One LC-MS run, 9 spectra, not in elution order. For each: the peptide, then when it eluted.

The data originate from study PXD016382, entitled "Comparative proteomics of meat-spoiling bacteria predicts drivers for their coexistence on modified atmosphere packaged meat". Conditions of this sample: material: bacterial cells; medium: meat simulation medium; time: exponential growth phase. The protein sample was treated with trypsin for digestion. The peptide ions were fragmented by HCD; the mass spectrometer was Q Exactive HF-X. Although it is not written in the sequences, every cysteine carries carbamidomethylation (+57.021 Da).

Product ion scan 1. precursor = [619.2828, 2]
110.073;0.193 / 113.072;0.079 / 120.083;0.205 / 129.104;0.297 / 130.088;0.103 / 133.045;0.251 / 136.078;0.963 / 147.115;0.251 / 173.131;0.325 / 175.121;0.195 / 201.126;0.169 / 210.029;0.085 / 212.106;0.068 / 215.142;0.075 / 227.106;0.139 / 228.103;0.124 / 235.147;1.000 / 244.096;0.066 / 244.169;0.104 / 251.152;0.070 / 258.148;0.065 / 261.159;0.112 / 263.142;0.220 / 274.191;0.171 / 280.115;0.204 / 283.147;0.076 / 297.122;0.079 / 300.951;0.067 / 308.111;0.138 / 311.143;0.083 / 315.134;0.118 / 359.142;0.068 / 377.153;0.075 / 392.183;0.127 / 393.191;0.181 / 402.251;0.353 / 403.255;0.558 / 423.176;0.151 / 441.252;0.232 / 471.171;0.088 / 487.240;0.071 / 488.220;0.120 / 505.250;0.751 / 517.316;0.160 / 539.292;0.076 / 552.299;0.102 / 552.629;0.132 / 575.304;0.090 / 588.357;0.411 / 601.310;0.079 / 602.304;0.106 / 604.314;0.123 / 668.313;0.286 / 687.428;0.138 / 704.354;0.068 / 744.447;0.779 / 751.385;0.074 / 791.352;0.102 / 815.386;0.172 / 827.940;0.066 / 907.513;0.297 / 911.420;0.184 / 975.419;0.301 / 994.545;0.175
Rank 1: YVCFYPM[Oxidation]NK
Estimated confidence: 99%
Competing matches: n/a
Fragment assignments: {"Imm-F": 120.083, "y1-H2O+": 129.104, "y1-NH3+": 130.088, "Imm-C(cam)": 133.045, "Imm-Y": 136.078, "y1+": 147.115, "a2+": 235.147, "y2+": 261.159, "b2+": 263.142, "PM[Oxidation]N internal": 359.142, "b3+": 423.176, "y4-CH4SO+": 441.252, "y4-H2O+": 487.240, "y4-NH3+": 488.220, "y4+": 505.250, "y5-CH4SO+": 604.314, "y5+": 668.313, "y6-CH4SO+": 751.385, "y6+": 815.386, "y7-CH4SO+": 911.420, "y7+": 975.419}
tR = 41.2 min

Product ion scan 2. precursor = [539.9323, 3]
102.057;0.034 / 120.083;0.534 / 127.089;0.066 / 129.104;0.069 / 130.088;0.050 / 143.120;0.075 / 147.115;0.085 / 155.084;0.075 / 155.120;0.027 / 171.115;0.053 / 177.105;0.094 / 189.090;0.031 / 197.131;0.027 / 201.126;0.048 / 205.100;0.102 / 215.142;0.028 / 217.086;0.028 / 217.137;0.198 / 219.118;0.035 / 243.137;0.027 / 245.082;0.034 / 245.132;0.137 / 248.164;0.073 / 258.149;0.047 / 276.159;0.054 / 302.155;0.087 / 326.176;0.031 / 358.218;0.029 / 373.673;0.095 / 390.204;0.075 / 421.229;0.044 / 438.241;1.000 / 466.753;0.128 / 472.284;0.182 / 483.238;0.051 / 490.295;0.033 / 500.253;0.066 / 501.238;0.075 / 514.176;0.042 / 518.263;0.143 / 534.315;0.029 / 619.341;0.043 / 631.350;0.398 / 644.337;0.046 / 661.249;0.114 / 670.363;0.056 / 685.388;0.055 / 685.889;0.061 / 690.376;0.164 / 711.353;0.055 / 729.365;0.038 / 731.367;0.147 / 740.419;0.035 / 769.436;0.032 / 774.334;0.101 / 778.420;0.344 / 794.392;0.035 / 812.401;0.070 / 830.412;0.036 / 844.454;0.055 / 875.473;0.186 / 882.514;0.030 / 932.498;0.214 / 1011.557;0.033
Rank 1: DTCHFILSGDPVEK
Estimated confidence: 99%
Competing matches: n/a
Fragment assignments: {"Imm-E": 102.057, "Imm-F": 120.083, "y1-H2O+": 129.104, "y1-NH3+": 130.088, "y1+": 147.115, "a2+": 189.090, "b2+": 217.086, "y2-H2O+": 258.149, "y2+": 276.159, "PVE internal": 326.176, "y4+": 472.284, "b4+": 514.176, "y6+": 644.337, "b5+": 661.249, "y7+": 731.367, "b6+": 774.334, "y8+": 844.454}
Probable co-eluting peptide: FGPFLQNEK [z=2] - b2+ 205.100, b3+ 302.155, y3+ 390.204, y4+ 518.263, y5+ 631.350, y6+ 778.420, y7+ 875.473, y8+ 932.498
tR = 45.1 min

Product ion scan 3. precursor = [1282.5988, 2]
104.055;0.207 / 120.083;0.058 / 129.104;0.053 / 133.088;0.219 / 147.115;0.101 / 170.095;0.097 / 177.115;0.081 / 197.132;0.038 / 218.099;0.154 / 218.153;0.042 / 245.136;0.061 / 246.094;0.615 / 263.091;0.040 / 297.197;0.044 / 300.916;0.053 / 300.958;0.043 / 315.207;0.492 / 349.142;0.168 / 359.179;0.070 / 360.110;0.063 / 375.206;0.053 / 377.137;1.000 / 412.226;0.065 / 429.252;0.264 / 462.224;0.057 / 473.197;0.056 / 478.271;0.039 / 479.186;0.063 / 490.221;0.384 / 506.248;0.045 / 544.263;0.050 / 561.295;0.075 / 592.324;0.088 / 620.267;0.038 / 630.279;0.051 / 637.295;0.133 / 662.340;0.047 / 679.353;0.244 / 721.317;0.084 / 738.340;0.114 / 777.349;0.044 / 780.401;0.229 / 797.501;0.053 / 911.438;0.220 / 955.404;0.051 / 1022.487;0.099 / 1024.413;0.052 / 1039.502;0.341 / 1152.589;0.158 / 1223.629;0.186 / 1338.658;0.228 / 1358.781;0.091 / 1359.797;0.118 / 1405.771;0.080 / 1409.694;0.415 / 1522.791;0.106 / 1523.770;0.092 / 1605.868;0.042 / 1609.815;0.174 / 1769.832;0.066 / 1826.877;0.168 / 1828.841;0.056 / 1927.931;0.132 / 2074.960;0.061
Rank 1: NMMLFTGCSIADAIQMTSYNPAK
Estimated confidence: 90%
Competing matches: n/a
Fragment assignments: {"Imm-M": 104.055, "Imm-F": 120.083, "y1-H2O+": 129.104, "y1+": 147.115, "a2+": 218.099, "y2+": 218.153, "ML internal": 245.136, "b2+": 246.094, "MM internal": 263.091, "y3-H2O+": 297.197, "y3+": 315.207, "a3+": 349.142, "b3-NH3+": 360.110, "b3+": 377.137, "y4-NH3+": 412.226, "y4+": 429.252, "a4+": 462.224, "b4-NH3+": 473.197, "b4+": 490.221, "b5-NH3+": 620.267, "b5+": 637.295, "y6+": 679.353, "b6-NH3+": 721.317, "b6+": 738.340, "b7-H2O+": 777.349, "y7+": 780.401, "y8+": 911.438, "b8+": 955.404, "b9-H2O+": 1024.413, "y9+": 1039.502, "y10+": 1152.589, "y11+": 1223.629, "y12+": 1338.658, "y13+": 1409.694, "y14+": 1522.791, "y15+": 1609.815, "y16+": 1769.832, "y17+": 1826.877, "y18+": 1927.931}
tR = 64.1 min

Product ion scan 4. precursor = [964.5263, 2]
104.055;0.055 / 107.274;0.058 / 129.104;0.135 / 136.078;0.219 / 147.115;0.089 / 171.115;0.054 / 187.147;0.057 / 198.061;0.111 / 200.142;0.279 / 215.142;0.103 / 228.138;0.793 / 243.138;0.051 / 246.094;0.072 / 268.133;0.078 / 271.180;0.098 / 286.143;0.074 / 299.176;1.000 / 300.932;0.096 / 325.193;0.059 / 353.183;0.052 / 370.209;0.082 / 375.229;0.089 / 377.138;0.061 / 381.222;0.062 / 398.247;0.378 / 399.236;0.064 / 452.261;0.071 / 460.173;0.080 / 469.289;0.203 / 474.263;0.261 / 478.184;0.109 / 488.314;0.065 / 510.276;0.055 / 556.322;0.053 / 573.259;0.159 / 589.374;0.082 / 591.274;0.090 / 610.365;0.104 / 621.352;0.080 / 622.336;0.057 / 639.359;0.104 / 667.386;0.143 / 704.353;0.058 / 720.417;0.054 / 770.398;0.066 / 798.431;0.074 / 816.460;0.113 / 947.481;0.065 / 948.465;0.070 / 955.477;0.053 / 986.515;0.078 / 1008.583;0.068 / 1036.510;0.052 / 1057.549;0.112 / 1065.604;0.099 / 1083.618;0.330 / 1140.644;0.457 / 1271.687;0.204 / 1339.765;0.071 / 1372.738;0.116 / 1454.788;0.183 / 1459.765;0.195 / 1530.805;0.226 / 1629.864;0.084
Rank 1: NLAVASTMGPGLKVDPSTLG
Estimated confidence: 99%
Competing matches: n/a
Fragment assignments: {"Imm-M": 104.055, "y2-H2O+": 171.115, "TL-CO internal": 187.147, "a2+": 200.142, "TL internal": 215.142, "b2+": 228.138, "PST-H2O internal": 268.133, "a3+": 271.180, "PST internal": 286.143, "b3+": 299.176, "GPGL internal": 325.193, "b4-NH3+": 381.222, "b4+": 398.247, "b5-NH3+": 452.261, "b5+": 469.289, "y5+": 474.263, "b6+": 556.322, "PGLKVD internal": 610.365, "b7-H2O+": 639.359, "b8-H2O+": 770.398, "y8+": 816.460, "y11-H2O+": 1065.604, "y11+": 1083.618, "y12+": 1140.644, "y13+": 1271.687, "b14+": 1339.765, "y14+": 1372.738, "b15+": 1454.788, "y15+": 1459.765, "y16+": 1530.805, "y17+": 1629.864}
tR = 54.1 min

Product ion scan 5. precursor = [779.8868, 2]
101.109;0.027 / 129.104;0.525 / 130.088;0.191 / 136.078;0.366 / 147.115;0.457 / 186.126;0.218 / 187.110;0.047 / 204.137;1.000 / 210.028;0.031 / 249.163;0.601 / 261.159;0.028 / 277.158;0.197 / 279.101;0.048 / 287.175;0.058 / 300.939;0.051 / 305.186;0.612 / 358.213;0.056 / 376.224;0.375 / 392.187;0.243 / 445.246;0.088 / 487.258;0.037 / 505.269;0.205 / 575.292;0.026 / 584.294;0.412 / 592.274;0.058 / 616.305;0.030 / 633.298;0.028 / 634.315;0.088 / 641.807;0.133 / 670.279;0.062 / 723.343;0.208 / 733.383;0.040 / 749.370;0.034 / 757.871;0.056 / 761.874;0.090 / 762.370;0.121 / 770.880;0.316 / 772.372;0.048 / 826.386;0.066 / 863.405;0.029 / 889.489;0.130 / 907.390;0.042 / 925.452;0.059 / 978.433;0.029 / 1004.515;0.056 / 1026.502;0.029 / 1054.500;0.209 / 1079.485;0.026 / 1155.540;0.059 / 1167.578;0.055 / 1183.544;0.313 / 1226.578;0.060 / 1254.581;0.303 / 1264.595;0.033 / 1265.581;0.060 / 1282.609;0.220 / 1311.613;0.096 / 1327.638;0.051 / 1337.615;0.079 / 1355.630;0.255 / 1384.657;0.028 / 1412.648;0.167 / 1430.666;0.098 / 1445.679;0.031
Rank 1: LYDYDRVEEATGK
Estimated confidence: 99%
Competing matches: n/a
Fragment assignments: {"Imm-K": 101.109, "y1-H2O+": 129.104, "y1-NH3+": 130.088, "Imm-Y": 136.078, "y1+": 147.115, "y2-H2O+": 186.126, "y2-NH3+": 187.110, "y2+": 204.137, "a2+": 249.163, "b2+": 277.158, "YD internal": 279.101, "y3-H2O+": 287.175, "y3+": 305.186, "y4-H2O+": 358.213, "y4+": 376.224, "b3+": 392.187, "y8++": 445.246, "y5-H2O+": 487.258, "y5+": 505.269, "y10-H2O++": 575.292, "y10++": 584.294, "b9++": 592.274, "y6-H2O+": 616.305, "y11-NH3++": 633.298, "y6+": 634.315, "y11++": 641.807, "b5+": 670.279, "y12++": 723.343, "y7+": 733.383, "p-H2O++": 770.880, "b6+": 826.386, "y8+": 889.489, "b7+": 925.452, "y9+": 1004.515, "a8+": 1026.502, "b8+": 1054.500, "y10+": 1167.578, "b9+": 1183.544, "a10+": 1226.578, "b10+": 1254.581, "y11-H2O+": 1264.595, "y11-NH3+": 1265.581, "y11+": 1282.609, "a11+": 1327.638, "b11-H2O+": 1337.615, "b11+": 1355.630, "a12+": 1384.657, "b12+": 1412.648, "y12+": 1445.679}
tR = 37.0 min

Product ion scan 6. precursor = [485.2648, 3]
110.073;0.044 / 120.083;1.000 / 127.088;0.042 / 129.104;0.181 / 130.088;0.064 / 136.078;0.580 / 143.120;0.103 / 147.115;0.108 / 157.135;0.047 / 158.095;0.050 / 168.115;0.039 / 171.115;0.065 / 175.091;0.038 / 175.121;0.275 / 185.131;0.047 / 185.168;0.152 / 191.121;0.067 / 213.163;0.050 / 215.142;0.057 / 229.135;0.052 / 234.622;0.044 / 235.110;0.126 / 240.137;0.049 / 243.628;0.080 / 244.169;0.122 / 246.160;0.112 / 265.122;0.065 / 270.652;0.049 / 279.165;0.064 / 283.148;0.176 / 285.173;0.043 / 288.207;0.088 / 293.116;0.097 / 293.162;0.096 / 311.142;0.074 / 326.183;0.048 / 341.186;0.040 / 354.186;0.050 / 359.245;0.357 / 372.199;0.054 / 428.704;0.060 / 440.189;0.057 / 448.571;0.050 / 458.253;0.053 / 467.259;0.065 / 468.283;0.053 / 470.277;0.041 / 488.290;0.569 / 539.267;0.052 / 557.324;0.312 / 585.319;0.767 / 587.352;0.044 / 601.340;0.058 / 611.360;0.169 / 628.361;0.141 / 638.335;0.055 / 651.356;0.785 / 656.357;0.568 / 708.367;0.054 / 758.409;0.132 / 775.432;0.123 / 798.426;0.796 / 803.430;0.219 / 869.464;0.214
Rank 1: RQSNVAFYEIAR
Estimated confidence: 99%
Competing matches: n/a
Fragment assignments: {"Imm-F": 120.083, "Imm-Y": 136.078, "VA-CO internal": 143.120, "IA-CO internal": 157.135, "y1-NH3+": 158.095, "VA internal": 171.115, "y1+": 175.121, "IA internal": 185.131, "y2-NH3+": 229.135, "b4-H2O++": 234.622, "b4++": 243.628, "y2+": 246.160, "YE-CO internal": 265.122, "FY-CO internal": 283.148, "b2+": 285.173, "YE internal": 293.116, "b5++": 293.162, "FY internal": 311.142, "y5++": 326.183, "y3+": 359.245, "FYE internal": 440.189, "y4-H2O+": 470.277, "y4+": 488.290, "b9-H2O++": 539.267, "a5+": 557.324, "b5+": 585.319, "a6+": 628.361, "y5+": 651.356, "b6+": 656.357, "a7+": 775.432, "y6+": 798.426, "b7+": 803.430, "y7+": 869.464}
tR = 41.5 min

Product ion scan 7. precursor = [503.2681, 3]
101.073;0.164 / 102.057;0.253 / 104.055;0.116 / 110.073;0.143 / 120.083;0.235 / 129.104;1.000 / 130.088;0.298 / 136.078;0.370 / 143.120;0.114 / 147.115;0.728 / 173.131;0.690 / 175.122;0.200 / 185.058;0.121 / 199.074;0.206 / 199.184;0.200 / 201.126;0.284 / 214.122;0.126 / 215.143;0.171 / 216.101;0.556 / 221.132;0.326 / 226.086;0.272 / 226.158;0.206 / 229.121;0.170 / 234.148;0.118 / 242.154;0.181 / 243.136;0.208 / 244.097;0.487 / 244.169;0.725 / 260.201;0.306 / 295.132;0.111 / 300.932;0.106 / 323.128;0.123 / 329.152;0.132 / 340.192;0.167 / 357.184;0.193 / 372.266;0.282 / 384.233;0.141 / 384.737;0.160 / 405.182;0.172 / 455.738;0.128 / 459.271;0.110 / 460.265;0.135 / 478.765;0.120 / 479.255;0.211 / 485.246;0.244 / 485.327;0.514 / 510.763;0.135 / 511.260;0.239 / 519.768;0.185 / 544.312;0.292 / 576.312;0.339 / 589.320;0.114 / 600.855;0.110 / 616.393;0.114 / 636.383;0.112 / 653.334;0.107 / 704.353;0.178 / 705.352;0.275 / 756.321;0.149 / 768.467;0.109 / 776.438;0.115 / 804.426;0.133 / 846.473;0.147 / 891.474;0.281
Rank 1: NEILQM[Oxidation]M[Oxidation]MIKPK
Estimated confidence: 95%
Competing matches: n/a
Fragment assignments: {"Imm-Q": 101.073, "Imm-E": 102.057, "Imm-M": 104.055, "y1-H2O+": 129.104, "y1-NH3+": 130.088, "y1+": 147.115, "a2+": 216.101, "b2-H2O+": 226.086, "y2-H2O+": 226.158, "b2+": 244.097, "y2+": 244.169, "b3+": 357.184, "y3+": 372.266, "y7++": 455.738, "y8-NH3++": 511.260, "y8++": 519.768, "y9-CH4SO++": 544.312, "y9++": 576.312, "y5+": 616.393, "y7-CH4SO+": 846.473}
tR = 38.3 min

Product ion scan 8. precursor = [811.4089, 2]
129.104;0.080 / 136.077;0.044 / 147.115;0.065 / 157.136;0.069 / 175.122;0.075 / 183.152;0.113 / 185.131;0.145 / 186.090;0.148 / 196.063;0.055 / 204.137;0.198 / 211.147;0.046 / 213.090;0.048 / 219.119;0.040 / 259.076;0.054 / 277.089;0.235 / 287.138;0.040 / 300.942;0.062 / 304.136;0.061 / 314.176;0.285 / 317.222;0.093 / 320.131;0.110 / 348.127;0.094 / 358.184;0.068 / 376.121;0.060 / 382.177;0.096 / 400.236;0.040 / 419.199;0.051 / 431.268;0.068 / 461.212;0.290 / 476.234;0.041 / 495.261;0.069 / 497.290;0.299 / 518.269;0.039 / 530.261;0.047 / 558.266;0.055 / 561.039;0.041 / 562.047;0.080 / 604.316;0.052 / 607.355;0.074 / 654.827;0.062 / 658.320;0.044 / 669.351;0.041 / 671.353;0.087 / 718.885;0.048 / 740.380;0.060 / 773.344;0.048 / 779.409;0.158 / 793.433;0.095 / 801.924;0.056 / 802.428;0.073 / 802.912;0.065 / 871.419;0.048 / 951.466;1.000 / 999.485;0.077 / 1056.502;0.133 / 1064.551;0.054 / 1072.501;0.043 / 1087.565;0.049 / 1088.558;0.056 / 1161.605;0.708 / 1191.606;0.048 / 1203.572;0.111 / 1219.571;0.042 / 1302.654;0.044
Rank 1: LAEM[Oxidation]PIPSYSVGGER
Estimated confidence: 99%
Competing matches: n/a
Fragment assignments: {"Imm-Y": 136.077, "a2+": 157.136, "y1+": 175.122, "PI-CO internal": 183.152, "b2+": 185.131, "PI internal": 211.147, "EM[Oxidation]-H2O internal": 259.076, "EM[Oxidation] internal": 277.089, "y2-NH3+": 287.138, "b3+": 314.176, "AEM[Oxidation] internal": 348.127, "M[Oxidation]PI internal": 358.184, "y8-NH3++": 419.199, "b4+": 461.212, "y9++": 476.234, "b5+": 558.266, "y6+": 604.316, "b6-CH4SO+": 607.355, "y12++": 654.827, "b6+": 671.353, "p-CH4SO++": 779.409, "y9+": 951.466, "y10+": 1064.551, "y11+": 1161.605}
tR = 42.3 min

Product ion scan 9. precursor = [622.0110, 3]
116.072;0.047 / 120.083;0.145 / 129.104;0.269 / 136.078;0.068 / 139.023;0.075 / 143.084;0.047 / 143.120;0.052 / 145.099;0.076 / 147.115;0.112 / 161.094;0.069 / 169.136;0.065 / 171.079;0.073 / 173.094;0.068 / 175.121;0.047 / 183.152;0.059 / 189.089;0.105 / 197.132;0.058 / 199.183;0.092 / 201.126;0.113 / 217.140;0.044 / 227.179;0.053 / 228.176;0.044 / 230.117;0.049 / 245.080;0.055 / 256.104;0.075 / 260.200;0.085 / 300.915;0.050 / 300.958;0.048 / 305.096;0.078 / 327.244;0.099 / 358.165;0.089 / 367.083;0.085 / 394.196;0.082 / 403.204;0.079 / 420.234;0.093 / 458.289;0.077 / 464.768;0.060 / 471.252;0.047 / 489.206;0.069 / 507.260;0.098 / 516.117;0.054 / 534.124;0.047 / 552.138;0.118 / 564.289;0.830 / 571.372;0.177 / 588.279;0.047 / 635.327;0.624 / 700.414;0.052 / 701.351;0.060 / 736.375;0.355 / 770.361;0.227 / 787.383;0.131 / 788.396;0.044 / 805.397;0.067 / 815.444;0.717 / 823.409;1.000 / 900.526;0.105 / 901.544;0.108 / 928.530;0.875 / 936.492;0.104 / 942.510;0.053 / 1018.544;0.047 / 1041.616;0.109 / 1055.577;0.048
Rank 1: KVVMIEDLISTAGSCLK
Estimated confidence: 99%
Competing matches: n/a
Fragment assignments: {"y1-H2O+": 129.104, "TA-CO internal": 145.099, "y1+": 147.115, "ST-CO internal": 161.094, "ST-H2O internal": 171.079, "TA internal": 173.094, "ST internal": 189.089, "LI-CO internal": 199.183, "IS internal": 201.126, "LI internal": 227.179, "b2+": 228.176, "TAG internal": 230.117, "ED internal": 245.080, "y2+": 260.200, "GSC internal": 305.096, "b3+": 327.244, "IED internal": 358.165, "y3-NH3+": 403.204, "y3+": 420.234, "b4+": 458.289, "b8++": 464.768, "IEDL internal": 471.252, "MIED internal": 489.206, "y5+": 564.289, "b5+": 571.372, "y6+": 635.327, "b6+": 700.414, "y7+": 736.375, "y8-H2O+": 805.397, "b7+": 815.444, "y8+": 823.409, "b8+": 928.530, "y9+": 936.492, "b9+": 1041.616}
tR = 57.9 min